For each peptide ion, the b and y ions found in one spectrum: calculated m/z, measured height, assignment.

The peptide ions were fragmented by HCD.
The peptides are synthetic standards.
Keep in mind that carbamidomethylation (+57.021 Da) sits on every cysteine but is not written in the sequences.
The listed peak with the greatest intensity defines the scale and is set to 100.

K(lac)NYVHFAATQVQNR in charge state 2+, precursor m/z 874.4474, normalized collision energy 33
<pre>
[175.119,29.4] "y1"
[289.162,7.2] "y2"
[315.166,50.1] "b2"
[417.220,7.9] "y3"
[478.230,67.1] "b3"
[516.289,6.7] "y4"
[577.298,13.4] "b4"
[586.302,33.1] "y10²⁺"
[644.347,4.7] "y5"
[714.357,22.0] "b5"
[717.368,5.6] "y12²⁺"
[745.395,13.7] "y6"
[816.432,34.3] "y7"
[861.425,11.6] "b6"
[887.469,67.0] "y8"
[932.462,6.8] "b7"
[1034.538,87.3] "y9"
[1171.597,100.0] "y10"
[1270.665,20.2] "y11"
[1433.728,11.2] "y12"
</pre>

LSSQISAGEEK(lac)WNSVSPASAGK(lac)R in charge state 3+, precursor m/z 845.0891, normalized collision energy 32
<pre>
[175.119,64.0] "y1"
[201.123,42.4] "b2"
[252.150,0.9] "y4²⁺"
[288.155,4.9] "b3"
[375.235,0.7] "y2"
[379.711,40.3] "y7²⁺"
[416.214,38.3] "b4"
[423.227,33.0] "y8²⁺"
[432.257,23.1] "y3"
[503.294,26.0] "y4"
[529.298,32.0] "b5"
[573.299,1.5] "y11²⁺"
[590.326,45.2] "y5"
[616.330,16.1] "b6"
[661.363,40.6] "y6"
[666.339,8.9] "y12²⁺"
[687.367,16.1] "b7"
[751.860,4.0] "b13²⁺"
[758.416,100.0] "y7"
[830.918,2.8] "y14²⁺"
[873.431,16.6] "b9"
[944.516,59.5] "y9"
[1002.474,7.8] "b10"
[1031.548,27.9] "y10"
[1059.527,6.1] "y19²⁺"
[1145.591,25.1] "y11"
[1167.072,2.2] "y21²⁺"
[1202.590,11.5] "b11"
[1331.670,19.1] "y12"
[1388.669,2.8] "b12"
[1660.829,1.7] "y14"
</pre>

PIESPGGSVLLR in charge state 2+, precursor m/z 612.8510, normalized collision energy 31
<pre>
[175.119,30.2] "y1"
[211.144,71.7] "b2"
[288.203,3.5] "y2"
[340.187,35.8] "b3"
[351.219,2.5] "y7²⁺"
[399.745,22.6] "y8²⁺"
[401.287,5.2] "y3"
[427.219,25.2] "b4"
[443.261,23.3] "y9²⁺"
[524.271,2.6] "b5"
[587.388,2.0] "y5"
[644.409,7.3] "y6"
[701.430,12.5] "y7"
[725.346,0.2] "b8"
[798.483,100.0] "y8"
[824.415,3.2] "b9"
[885.515,50.9] "y9"
[937.499,0.9] "b10"
[1014.558,90.8] "y10"
[1127.642,14.1] "y11"
</pre>

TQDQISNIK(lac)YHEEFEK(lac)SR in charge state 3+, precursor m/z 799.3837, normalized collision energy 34
<pre>
[175.119,19.4] "y1"
[230.114,86.0] "b2"
[262.151,11.0] "y2"
[345.140,34.3] "b3"
[462.267,19.4] "y3"
[473.199,25.2] "b4"
[567.265,19.8] "y8²⁺"
[586.283,3.6] "b5"
[591.310,10.1] "y4"
[648.796,8.5] "y9²⁺"
[738.378,25.1] "y5"
[748.854,52.1] "y10²⁺"
[805.396,21.7] "y11²⁺"
[862.418,18.4] "y12²⁺"
[867.421,36.9] "y6"
[905.934,91.3] "y13²⁺"
[962.476,34.5] "y14²⁺"
[996.463,62.4] "y7"
[1026.505,9.9] "y15²⁺"
[1084.019,39.0] "y16²⁺"
[1133.522,100.0] "y8"
[1296.585,97.7] "y9"
[1496.702,52.2] "y10"
[1609.786,8.3] "y11"
[1723.829,5.1] "y12"
[1810.861,9.4] "y13"
</pre>

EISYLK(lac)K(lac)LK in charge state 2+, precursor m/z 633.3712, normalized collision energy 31
<pre>
[147.113,42.9] "y1"
[243.134,30.2] "b2"
[260.197,18.6] "y2"
[330.166,8.6] "b3"
[330.718,0.6] "y4²⁺"
[387.260,11.5] "y5²⁺"
[460.313,54.1] "y3"
[468.792,10.3] "y6²⁺"
[493.229,2.6] "b4"
[512.308,4.8] "y7²⁺"
[606.313,1.6] "b5"
[660.429,82.9] "y4"
[773.513,87.5] "y5"
[806.429,1.3] "b6"
[936.576,37.5] "y6"
[1006.546,0.5] "b7"
[1023.608,100.0] "y7"
[1136.693,0.8] "y8"
</pre>

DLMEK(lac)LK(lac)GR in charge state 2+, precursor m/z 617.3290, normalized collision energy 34
<pre>
[175.119,37.3] "y1"
[229.118,55.2] "b2"
[232.140,40.3] "y2"
[360.159,8.2] "b3"
[373.232,4.8] "y5²⁺"
[432.257,43.6] "y3"
[489.201,7.6] "b4"
[503.273,8.1] "y7²⁺"
[545.341,59.3] "y4"
[689.317,4.5] "b5"
[745.457,80.5] "y5"
[874.499,100.0] "y6"
[1005.540,82.1] "y7"
</pre>